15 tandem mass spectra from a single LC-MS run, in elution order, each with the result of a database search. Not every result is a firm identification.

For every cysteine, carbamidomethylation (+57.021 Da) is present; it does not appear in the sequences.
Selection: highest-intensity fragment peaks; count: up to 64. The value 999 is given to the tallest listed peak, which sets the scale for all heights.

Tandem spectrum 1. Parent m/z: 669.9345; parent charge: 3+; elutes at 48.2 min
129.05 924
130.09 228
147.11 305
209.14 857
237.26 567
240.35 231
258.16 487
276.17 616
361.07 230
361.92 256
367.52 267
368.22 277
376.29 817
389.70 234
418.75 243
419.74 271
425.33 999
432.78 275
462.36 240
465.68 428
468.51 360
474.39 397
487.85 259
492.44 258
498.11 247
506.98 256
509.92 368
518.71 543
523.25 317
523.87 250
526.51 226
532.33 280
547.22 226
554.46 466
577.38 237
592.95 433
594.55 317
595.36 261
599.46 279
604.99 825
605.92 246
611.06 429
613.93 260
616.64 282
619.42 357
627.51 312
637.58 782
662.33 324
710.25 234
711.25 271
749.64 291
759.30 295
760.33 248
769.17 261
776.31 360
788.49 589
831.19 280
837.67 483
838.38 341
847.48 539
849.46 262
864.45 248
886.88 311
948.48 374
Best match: HVSRS(+79.97)SDITANDSS(+79.97)DEK (prob. 25%) or HVSRS(+79.97)SDITANDS(+79.97)SDEK (prob. 20%) or HVSRSS(+79.97)DITANDSS(+79.97)DEK (prob. 15%) or HVS(+79.97)RSSDITANDSS(+79.97)DEK (prob. 15%)
The peaks do not settle the modification site.
Peaks accounted for (first sequence):
  425.33 b7(2+)
  129.05 y1-H2O
  209.14 a2
  376.29 b7-H3PO4(2+)
  637.58 parent-H3PO4(3+)
  276.17 y2
  237.26 b2
  518.71 b10-H3PO4(2+)
  776.31 y7-H3PO4
  662.33 y6-H3PO4
  147.11 y1
  532.33 b9(2+)
  432.78 b8-H3PO4(2+)
  849.46 b7
  864.45 b8-H3PO4
  547.22 y5-H3PO4

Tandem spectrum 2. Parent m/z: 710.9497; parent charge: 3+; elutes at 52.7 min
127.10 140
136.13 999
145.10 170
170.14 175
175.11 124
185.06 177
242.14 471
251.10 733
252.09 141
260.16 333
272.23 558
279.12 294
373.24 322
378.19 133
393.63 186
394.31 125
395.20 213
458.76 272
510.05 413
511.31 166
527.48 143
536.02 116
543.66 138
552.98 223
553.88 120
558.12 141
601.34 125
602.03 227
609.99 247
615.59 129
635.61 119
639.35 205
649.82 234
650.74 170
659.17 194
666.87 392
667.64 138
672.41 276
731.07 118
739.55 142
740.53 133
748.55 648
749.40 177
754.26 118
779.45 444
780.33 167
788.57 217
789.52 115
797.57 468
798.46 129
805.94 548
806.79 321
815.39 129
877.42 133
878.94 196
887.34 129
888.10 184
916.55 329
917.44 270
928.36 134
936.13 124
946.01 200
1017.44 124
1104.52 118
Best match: GSDYDYNNSTHS(+79.97)AEHTPR (prob. 95%)
Organism: Saccharomyces cerevisiae
Peaks accounted for:
  136.13 immonium Y
  748.55 y13-H3PO4(2+)
  272.23 y2
  805.94 y14-H3PO4(2+)
  242.14 b3-H2O
  797.57 y13(2+)
  779.45 y7-H3PO4
  666.87 y12-H3PO4(2+)
  260.16 b3
  916.55 y8-H3PO4
  373.24 y3
  458.76 y8-H3PO4(2+)
  609.99 y11-H3PO4(2+)
  602.03 y10(2+)
  552.98 y10-H3PO4(2+)
  395.20 a4
  639.35 y5
  145.10 b2
  780.33 y7-H3PO4 iso1
  558.12 y9(2+)
  127.10 b2-H2O
  877.42 y7
  815.39 b7
  175.11 y1
  1104.52 y10-H3PO4

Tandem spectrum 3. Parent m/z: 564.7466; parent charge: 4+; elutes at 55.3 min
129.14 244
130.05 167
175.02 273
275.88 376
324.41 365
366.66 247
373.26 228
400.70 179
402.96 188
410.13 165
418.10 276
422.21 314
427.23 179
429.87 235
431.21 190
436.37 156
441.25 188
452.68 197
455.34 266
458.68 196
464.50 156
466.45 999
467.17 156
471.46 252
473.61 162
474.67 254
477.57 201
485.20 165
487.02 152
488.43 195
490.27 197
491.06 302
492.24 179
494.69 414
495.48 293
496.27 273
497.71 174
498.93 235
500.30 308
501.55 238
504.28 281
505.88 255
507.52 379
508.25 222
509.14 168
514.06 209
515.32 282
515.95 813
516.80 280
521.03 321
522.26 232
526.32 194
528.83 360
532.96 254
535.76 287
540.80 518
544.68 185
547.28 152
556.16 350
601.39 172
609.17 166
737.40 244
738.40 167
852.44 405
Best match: RNTS(+79.97)HS(+79.97)ITPIHDESTSASR (prob. 45%) or RNT(+79.97)SHS(+79.97)ITPIHDESTSASR (prob. 30%) or RNTS(+79.97)HSIT(+79.97)PIHDESTSASR (prob. 10%) or RNTSHS(+79.97)IT(+79.97)PIHDESTSASR (prob. 10%)
The peaks do not settle the modification site.
Organism: Saccharomyces cerevisiae
Peaks accounted for (first sequence):
  852.44 y8
  507.52 b12(3+)
  528.83 b9-H3PO4(2+)
  521.03 y5
  422.21 b6(2+)
  175.02 y1
  737.40 y7
  429.87 b7-H3PO4(2+)
  373.26 b6-H3PO4(2+)

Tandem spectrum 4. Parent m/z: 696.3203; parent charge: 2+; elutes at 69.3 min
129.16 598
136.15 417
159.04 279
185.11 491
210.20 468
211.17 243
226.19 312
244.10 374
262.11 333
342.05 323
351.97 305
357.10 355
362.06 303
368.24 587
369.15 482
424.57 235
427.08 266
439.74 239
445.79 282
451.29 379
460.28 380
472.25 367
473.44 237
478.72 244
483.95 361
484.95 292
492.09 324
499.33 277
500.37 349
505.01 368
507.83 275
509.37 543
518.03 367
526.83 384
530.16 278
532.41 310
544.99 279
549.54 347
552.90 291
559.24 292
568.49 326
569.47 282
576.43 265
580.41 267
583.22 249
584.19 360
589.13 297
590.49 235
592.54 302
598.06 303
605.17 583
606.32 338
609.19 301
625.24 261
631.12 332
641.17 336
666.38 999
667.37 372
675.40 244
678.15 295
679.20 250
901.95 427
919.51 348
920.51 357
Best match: ASSEPSS(+79.97)PPPISR (prob. 90%) or ASSEPS(+79.97)SPPPISR (prob. 5%)
The peaks do not settle the modification site.
Organism: Saccharomyces cerevisiae
Peaks accounted for (first sequence):
  666.38 y6
  509.37 y9(2+)
  667.37 y6 iso1
  472.25 b5 or y4
  920.51 y8
  919.51 y9-H3PO4 or b10-H3PO4
  262.11 y2
  559.24 b6
  159.04 b2

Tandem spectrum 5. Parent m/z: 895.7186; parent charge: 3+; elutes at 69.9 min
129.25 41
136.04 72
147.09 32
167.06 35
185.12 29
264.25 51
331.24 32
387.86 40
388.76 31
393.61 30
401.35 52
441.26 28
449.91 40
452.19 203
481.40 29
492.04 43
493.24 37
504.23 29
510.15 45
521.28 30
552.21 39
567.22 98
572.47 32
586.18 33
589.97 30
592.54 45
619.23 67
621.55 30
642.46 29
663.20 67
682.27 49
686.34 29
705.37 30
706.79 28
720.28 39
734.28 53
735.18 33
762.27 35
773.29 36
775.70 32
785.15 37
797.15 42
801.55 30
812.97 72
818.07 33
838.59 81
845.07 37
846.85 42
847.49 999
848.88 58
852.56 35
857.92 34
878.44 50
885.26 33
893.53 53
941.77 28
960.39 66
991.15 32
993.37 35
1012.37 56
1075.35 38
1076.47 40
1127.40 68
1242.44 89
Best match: NPTKS(+79.97)PPPPPS(+79.97)PSTM(+15.99)DTGTSNSPSK (prob. 70%) or NPTKS(+79.97)PPPPPSPS(+79.97)TM(+15.99)DTGTSNSPSK (prob. 10%) or NPT(+79.97)KSPPPPPS(+79.97)PSTM(+15.99)DTGTSNSPSK (prob. 10%)
The peaks do not settle the modification site.
Organism: Saccharomyces cerevisiae
Peaks accounted for (first sequence):
  1242.44 b11-H2O
  619.23 y6
  893.53 y18-H3PO4(2+)
  878.44 y9
  846.85 b15(2+)
  1076.47 b10-NH3
  449.91 b9-H3PO4(2+)
  720.28 y7
  773.29 b14(2+)
  993.37 y10
  147.09 y1
  331.24 y3
  801.55 b8-H3PO4
  705.37 b6
  441.26 b4

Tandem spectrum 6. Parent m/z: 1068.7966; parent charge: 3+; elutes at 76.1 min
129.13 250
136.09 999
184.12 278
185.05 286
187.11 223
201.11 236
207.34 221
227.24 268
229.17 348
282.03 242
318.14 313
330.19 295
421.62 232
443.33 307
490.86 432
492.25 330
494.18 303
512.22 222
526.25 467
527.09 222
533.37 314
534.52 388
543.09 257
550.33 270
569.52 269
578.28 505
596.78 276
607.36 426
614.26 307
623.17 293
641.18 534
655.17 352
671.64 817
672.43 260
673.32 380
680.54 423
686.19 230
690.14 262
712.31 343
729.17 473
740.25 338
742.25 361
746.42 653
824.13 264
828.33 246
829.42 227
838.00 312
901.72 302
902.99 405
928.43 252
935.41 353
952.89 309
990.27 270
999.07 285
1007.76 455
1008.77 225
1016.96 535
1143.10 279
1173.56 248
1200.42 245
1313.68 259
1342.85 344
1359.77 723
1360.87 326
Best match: QQHRPVPATSAGEPTDETEPESDT(+79.97)EVETS (prob. 35%) or QQHRPVPATSAGEPTDETEPES(+79.97)DTEVETS (prob. 30%) or QQHRPVPATSAGEPTDET(+79.97)EPESDTEVETS (prob. 15%)
The peaks do not settle the modification site.
Peaks accounted for (first sequence):
  1359.77 b13
  746.42 b6
  1016.96 b19(2+)
  729.17 b14(2+)
  680.54 b13(2+)
  229.17 a2
  1360.87 b13 iso1
  901.72 b17(2+)
  550.33 b4
  129.13 b2(2+)
  1173.56 b11 or y10
  828.33 b16-H2O(2+) or b16-NH3(2+)
  207.34 y2

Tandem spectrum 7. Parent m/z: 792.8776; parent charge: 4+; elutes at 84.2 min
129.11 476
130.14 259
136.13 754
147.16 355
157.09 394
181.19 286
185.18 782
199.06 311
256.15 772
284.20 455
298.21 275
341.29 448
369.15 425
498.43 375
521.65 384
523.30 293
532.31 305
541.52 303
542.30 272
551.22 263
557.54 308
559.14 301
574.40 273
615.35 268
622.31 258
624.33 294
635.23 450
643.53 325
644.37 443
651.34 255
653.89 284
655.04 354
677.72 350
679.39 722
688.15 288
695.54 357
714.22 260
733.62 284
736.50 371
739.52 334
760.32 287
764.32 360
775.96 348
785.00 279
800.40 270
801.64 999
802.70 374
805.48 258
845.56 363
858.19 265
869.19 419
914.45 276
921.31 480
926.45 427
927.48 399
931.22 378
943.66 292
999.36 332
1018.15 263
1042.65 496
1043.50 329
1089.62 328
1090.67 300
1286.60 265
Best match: SPALIS(+79.97)HSKTQGSLPEAS(+79.97)QYYQHTLHK (prob. 40%) or SPALISHS(+79.97)KTQGSLPEAS(+79.97)QYYQHTLHK (prob. 15%) or SPALIS(+79.97)HSKTQGS(+79.97)LPEASQYYQHTLHK (prob. 15%) or SPALISHSKT(+79.97)QGSLPEAS(+79.97)QYYQHTLHK (prob. 5%)
The peaks do not settle the modification site.
Peaks accounted for (first sequence):
  185.18 b2
  256.15 b3
  136.13 immonium Y
  129.11 y1-H2O
  284.20 y2
  635.23 y5
  926.45 y7
  369.15 b4
  157.09 a2
  498.43 y4
  845.56 b22(3+)
  695.54 b14-H3PO4(2+)
  147.16 y1
  1089.62 y8
  733.62 y19-H3PO4(3+)
  1286.60 y10-H3PO4
  551.22 b6-H3PO4
  651.34 b18(3+)

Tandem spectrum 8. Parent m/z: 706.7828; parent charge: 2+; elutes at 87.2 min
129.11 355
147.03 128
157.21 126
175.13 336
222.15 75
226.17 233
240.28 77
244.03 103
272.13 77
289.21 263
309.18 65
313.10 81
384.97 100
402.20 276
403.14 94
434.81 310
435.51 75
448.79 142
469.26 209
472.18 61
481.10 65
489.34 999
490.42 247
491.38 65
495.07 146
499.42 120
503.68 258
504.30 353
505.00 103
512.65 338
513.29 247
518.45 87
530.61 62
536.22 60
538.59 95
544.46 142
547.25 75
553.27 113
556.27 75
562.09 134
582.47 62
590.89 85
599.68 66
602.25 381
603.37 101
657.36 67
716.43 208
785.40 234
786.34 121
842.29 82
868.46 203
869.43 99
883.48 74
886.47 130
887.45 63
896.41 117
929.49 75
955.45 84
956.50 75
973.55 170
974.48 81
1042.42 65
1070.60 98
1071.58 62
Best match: SS(+79.97)SSTS(+79.97)NLSLNR (prob. 40%) or S(+79.97)SSSTS(+79.97)NLSLNR (prob. 35%) or SSS(+79.97)STS(+79.97)NLSLNR (prob. 5%)
The peaks do not settle the modification site.
Organism: Saccharomyces cerevisiae
Peaks accounted for (first sequence):
  489.34 y4
  602.25 y5
  175.13 y1
  402.20 y3
  289.21 y2
  490.42 y4 iso1
  785.40 y7-H3PO4
  716.43 y6
  973.55 y9-H3PO4
  886.47 y8-H3PO4
  157.21 y1-H2O or b2-H3PO4
  786.34 y7-H3PO4 iso1
  244.03 b3-H3PO4
  603.37 y5 iso1
  403.14 y3 iso1
  974.48 y9-H3PO4 iso1
  272.13 y2-NH3
  883.48 y7
  887.45 y8-H3PO4 iso1
  472.18 y4-NH3
  536.22 y9(2+)

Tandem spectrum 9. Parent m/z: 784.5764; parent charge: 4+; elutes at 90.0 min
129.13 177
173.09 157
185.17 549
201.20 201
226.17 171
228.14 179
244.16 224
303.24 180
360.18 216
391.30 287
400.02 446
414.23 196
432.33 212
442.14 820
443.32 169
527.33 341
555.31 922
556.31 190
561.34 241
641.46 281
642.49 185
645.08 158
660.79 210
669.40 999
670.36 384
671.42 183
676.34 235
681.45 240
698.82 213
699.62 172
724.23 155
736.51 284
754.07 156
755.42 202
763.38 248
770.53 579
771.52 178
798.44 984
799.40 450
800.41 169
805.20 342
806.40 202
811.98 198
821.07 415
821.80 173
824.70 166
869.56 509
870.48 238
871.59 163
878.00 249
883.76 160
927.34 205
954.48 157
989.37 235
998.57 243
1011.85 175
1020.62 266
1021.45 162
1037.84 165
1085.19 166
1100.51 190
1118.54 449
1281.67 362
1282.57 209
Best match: RDGLLNEAEGDNIDEDYES(+79.97)DEDEERK (prob. 99%)
Organism: Saccharomyces cerevisiae
Peaks accounted for:
  669.40 b6
  798.44 b7
  555.31 b5
  442.14 b4
  869.56 b8
  799.40 b7 iso1
  1118.54 y9-H3PO4
  400.02 b7(2+)
  821.07 y13-H3PO4(2+) or b15(2+)
  670.36 b6 iso1
  805.20 y6
  527.33 a5
  641.46 y10-H3PO4(2+) or a6
  1020.62 y17-H3PO4(2+)
  763.38 y12-H3PO4(2+)
  998.57 b9
  561.34 y4
  870.48 b8 iso1
  989.37 y8-H3PO4
  676.34 y5
  244.16 a2
  432.33 y3
  806.40 y6 iso1
  414.23 y3-H2O or a4
  556.31 b5 iso1
  303.24 y2
  129.13 a1 or y1-H2O
  443.32 b4 iso1
  1085.19 y18-H3PO4(2+)

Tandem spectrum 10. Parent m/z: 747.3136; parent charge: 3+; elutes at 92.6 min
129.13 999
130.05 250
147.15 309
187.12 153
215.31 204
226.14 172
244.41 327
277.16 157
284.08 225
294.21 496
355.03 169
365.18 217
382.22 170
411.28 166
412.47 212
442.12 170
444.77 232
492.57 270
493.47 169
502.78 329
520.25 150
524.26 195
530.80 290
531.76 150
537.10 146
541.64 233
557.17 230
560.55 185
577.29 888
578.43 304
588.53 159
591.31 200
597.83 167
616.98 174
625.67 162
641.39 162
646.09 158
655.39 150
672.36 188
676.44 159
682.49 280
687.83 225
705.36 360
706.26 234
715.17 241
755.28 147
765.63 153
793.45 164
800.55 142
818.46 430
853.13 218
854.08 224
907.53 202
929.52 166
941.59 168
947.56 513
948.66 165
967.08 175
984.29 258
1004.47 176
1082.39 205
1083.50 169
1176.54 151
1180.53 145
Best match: KDES(+79.97)DS(+79.97)ENDIEIKGPEFK (prob. 99%)
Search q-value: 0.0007; Organism: Saccharomyces cerevisiae
Peaks accounted for:
  129.13 y1-H2O
  577.29 y5
  947.56 y8
  294.21 y2
  818.46 y7
  705.36 y6
  147.15 y1
  578.43 y5 iso1
  530.80 y9(2+)
  541.64 b9-H3PO4(2+) or b14-H3PO4(3+)
  557.17 b5-H3PO4
  1082.39 b9-H3PO4
  226.14 b2-H2O
  1083.50 b9-H3PO4 iso1
  929.52 y8-H2O
  948.66 y8 iso1
  793.45 y13(2+)
  588.53 y10(2+)
  277.16 y2-NH3
  187.12 b3(2+)
  520.25 y4

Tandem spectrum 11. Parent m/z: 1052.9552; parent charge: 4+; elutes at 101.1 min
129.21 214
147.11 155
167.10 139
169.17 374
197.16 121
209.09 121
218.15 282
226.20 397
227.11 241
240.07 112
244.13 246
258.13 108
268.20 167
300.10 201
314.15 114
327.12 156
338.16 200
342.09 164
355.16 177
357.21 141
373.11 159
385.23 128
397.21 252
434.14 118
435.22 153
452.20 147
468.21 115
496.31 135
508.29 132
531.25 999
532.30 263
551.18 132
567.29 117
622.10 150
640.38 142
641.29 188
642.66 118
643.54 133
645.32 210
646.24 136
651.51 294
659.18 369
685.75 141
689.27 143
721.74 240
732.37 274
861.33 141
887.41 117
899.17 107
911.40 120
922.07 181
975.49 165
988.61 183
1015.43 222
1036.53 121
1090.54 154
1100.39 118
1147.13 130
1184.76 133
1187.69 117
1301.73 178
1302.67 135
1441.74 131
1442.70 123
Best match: ENEPVAEVADENKMPEDTTDVEQVAS(+79.97)PNDNESNPSEAK (prob. 85%)
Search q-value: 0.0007; Organism: Saccharomyces cerevisiae
Peaks accounted for:
  531.25 y5
  226.20 b2-H2O
  651.51 y12(2+)
  218.15 y2
  732.37 y7
  532.30 y5 iso1
  244.13 b2
  645.32 y6
  355.16 b3-H2O
  975.49 y9
  373.11 b3
  147.11 y1
  1090.54 y10
  452.20 b4-H2O
  640.38 b6
  861.33 y8
  551.18 b5-H2O
  1036.53 b10-H2O
  434.14 y4

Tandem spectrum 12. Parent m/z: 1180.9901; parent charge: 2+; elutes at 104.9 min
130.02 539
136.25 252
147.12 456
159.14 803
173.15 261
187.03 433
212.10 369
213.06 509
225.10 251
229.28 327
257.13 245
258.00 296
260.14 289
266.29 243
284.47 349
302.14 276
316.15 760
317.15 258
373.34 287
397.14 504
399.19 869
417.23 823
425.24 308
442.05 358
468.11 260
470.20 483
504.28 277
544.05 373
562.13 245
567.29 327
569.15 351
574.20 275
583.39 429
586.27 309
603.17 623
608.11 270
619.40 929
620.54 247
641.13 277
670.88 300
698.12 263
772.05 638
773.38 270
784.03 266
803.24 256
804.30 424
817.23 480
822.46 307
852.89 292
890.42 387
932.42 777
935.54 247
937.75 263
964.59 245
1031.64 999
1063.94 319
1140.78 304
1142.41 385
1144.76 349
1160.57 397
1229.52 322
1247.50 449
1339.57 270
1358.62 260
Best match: DAETADIGDQSEVES(+79.97)DTEELK (prob. 90%) or DAETADIGDQSEVESDT(+79.97)EELK (prob. 10%)
The peaks do not settle the modification site.
Organism: Saccharomyces cerevisiae
Peaks accounted for (first sequence):
  619.40 y5
  399.19 b4-H2O
  417.23 b4
  159.14 a2
  932.42 y8-H3PO4
  316.15 b3
  603.17 b6
  470.20 b5-H2O
  147.12 y1
  1247.50 y11-H3PO4
  187.03 b2
  1160.57 y10-H3PO4
  260.14 y2
  773.38 b8
  937.75 y16(2+)
  620.54 y5 iso1

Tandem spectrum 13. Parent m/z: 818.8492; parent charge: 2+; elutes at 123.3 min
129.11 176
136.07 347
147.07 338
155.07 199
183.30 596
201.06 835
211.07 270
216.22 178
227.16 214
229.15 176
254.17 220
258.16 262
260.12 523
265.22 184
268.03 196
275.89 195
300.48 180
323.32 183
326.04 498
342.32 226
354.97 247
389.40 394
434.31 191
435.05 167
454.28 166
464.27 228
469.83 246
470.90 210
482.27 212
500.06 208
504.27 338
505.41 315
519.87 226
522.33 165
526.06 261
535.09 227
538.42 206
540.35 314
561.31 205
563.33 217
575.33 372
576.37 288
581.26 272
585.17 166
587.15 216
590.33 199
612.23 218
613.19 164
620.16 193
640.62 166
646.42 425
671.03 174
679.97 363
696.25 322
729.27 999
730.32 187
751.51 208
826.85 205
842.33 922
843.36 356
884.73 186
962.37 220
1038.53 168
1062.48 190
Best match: EVDS(+79.97)SVIT(+79.97)AADELK (prob. 75%) or EVDSS(+79.97)VIT(+79.97)AADELK (prob. 20%)
The peaks do not settle the modification site.
Organism: Saccharomyces cerevisiae
Peaks accounted for (first sequence):
  729.27 y7-H3PO4
  842.33 y8-H3PO4
  201.06 a2
  260.12 y2
  326.04 b3-H2O
  646.42 y6
  389.40 y3
  575.33 y5
  843.36 y8-H3PO4 iso1
  504.27 y4
  147.07 y1
  211.07 b2-H2O
  500.06 b5-H3PO4
  1062.48 b9
  730.32 y7-H3PO4 iso1
  129.11 y1-H2O
  229.15 b2

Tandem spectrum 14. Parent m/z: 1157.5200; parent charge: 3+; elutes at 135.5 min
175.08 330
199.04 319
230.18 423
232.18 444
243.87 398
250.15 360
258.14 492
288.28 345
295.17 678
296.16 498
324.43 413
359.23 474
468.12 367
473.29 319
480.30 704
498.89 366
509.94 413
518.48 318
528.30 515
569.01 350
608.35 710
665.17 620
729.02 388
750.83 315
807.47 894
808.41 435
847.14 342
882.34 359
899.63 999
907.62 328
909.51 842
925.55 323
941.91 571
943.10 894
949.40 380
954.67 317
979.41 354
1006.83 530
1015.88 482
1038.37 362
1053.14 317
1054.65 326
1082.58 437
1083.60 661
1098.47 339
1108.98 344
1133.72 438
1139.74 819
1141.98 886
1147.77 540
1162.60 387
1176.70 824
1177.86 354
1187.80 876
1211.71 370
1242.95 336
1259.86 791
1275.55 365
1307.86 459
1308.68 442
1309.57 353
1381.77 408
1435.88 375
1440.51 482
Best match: QETWMTS(+79.97)PKETQDLLQS(+79.97)PQFQQAQTFGR (prob. 35%) or QETWMT(+79.97)S(+79.97)PKETQDLLQSPQFQQAQTFGR (prob. 15%) or QETWMTSPKET(+79.97)QDLLQS(+79.97)PQFQQAQTFGR (prob. 15%) or QETWMT(+79.97)SPKETQDLLQS(+79.97)PQFQQAQTFGR (prob. 10%)
The peaks do not settle the modification site.
Peaks accounted for (first sequence):
  807.47 y7
  608.35 y5
  480.30 y4
  258.14 b2
  359.23 b3
  232.18 y2
  1082.58 y9
  808.41 y7 iso1
  230.18 a2
  175.08 y1

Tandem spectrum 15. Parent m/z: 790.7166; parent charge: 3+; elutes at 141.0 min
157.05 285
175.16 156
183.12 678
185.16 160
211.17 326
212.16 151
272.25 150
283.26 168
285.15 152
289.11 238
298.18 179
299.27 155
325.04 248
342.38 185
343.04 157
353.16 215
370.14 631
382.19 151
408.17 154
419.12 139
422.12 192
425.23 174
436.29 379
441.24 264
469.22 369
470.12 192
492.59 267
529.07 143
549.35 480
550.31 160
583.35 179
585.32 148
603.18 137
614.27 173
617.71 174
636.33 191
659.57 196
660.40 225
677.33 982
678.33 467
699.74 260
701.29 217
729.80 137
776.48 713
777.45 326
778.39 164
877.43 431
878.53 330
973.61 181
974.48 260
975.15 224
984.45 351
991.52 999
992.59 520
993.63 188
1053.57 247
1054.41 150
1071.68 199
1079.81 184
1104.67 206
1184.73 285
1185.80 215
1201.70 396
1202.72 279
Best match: SPNAVYS(+79.97)PGESPLNTVQLFNR (prob. 70%) or SPNAVYSPGES(+79.97)PLNTVQLFNR (prob. 30%)
The peaks do not settle the modification site.
Organism: Saccharomyces cerevisiae
Peaks accounted for (first sequence):
  991.52 y8
  677.33 y5
  776.48 y6
  370.14 b4
  992.59 y8 iso1
  549.35 y4
  678.33 y5 iso1
  877.43 y7
  1201.70 y10
  436.29 y3
  469.22 b5
  984.45 b10-H3PO4
  777.45 y6 iso1
  157.05 a2 or y1-H2O
  1202.72 y10 iso1
  441.24 a5
  974.48 y8-NH3
  289.11 y2
  701.29 b7-H3PO4
  353.16 b4-NH3
  1104.67 y9
  614.27 b6-H2O
  185.16 b2
  550.31 y4 iso1
  175.16 y1

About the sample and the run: In terms of species, the sample is from Saccharomyces cerevisiae. The proteins underwent trypsin digestion. Note that the instrument was Orbitrap Fusion Lumos. The fragment scans are low resolution (about ±0.5 m/z).